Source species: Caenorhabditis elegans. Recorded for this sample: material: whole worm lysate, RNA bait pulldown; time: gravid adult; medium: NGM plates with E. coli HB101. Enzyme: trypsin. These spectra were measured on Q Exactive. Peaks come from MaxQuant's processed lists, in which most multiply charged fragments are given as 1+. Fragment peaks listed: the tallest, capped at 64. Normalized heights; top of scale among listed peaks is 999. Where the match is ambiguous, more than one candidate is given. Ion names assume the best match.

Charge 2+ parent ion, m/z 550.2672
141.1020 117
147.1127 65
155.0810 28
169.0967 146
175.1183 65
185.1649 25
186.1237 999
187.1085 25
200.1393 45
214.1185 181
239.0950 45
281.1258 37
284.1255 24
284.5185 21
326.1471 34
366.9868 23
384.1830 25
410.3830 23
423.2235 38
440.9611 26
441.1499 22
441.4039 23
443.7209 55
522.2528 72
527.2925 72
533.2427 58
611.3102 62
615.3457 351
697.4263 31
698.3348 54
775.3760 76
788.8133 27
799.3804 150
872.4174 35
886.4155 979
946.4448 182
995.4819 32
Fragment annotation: 147.1127 is y(1); 169.0967 is int(VS-H2O); 186.1237 is a(2); 187.1085 is int(VS); 214.1185 is b(2); 284.1255 is b(3)-NH3; 384.1830 is b(4)-H2O; 423.2235 is y(3); 698.3348 is y(6); 799.3804 is y(7); 886.4155 is y(8)
Rank 1: NVSTSSTFEK
Estimated probability: 99%
Calculated monoisotopic mass: 1098.5193 Da | Intensity explained: 63% | Neutral mass: 1098.520 Da | Order not fixed by the main ion series: N1-V2, S5-T7, F8-E9